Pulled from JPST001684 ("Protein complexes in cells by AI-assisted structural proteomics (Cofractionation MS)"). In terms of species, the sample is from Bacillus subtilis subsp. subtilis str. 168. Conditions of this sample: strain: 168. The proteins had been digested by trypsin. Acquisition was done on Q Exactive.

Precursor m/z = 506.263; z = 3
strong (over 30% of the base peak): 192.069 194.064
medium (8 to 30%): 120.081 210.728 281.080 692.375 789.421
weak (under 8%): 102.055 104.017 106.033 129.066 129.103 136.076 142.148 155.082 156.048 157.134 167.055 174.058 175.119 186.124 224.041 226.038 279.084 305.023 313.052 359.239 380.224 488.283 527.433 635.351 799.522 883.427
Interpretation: AGKVENEPGFEAIR (prob. 99%)
Modifications: none; Elemental formula: C66H105N19O22; Calculated monoisotopic mass: 1515.7682 Da; Share of listed intensity explained: 28%; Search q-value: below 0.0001; Protein match: Heme-degrading monooxygenase HmoB (hmoB, P38049); Position in protein: 90-103; Protein's organism: Bacillus subtilis; Precursor neutral mass: 1515.767 Da
Ions assigned:
m/z 102.055: imm(E)
m/z 120.081: b3-H2O²⁺
m/z 129.066: b2
m/z 175.119: y1
m/z 359.239: y3
m/z 488.283: y4
m/z 635.351: y5
m/z 692.375: y6
m/z 789.421: y7